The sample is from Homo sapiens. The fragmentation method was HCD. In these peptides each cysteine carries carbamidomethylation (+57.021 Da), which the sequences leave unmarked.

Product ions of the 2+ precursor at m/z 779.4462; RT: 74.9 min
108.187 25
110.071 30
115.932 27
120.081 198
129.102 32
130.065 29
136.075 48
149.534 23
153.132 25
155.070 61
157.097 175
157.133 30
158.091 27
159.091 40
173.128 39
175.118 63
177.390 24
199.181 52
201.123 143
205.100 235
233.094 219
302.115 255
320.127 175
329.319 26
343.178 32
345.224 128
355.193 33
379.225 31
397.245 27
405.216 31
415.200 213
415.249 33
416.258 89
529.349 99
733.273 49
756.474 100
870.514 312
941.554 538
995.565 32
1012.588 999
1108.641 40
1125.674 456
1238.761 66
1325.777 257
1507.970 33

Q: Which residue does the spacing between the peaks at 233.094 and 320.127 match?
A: A residue mass of 87.032, that of serine (S), matches the observed gap of 87.033.

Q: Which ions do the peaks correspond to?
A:
y1-NH3 158.091
int(SL-CO) 173.128
y1 175.118
int(SL) 201.123
a2 205.100
b2 233.094
b3-H2O 302.115
b3 320.127
y3 345.224
b4-H2O 415.200
y4 416.258
y5 529.349
y7 756.474
y8 870.514
y9 941.554
y10-NH3 995.565
y10 1012.588
y11-NH3 1108.641
y11 1125.674
y12 1238.761
y13 1325.777

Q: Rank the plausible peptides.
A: TMSLLAANNLLAGLR
Certainty: 0.99
Not ruled out: none

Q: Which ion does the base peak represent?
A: For m/z 1012.588, the assignment is y10: the last 10 residues (AANNLLAGLR), charge 1+.

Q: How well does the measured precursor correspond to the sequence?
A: The computed m/z is 779.4427; the error is therefore +4.5 ppm.

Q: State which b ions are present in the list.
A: b2 and b3.

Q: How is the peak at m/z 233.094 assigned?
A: For m/z 233.094, the assignment is b2: the first 2 residues (TM), charge 1+.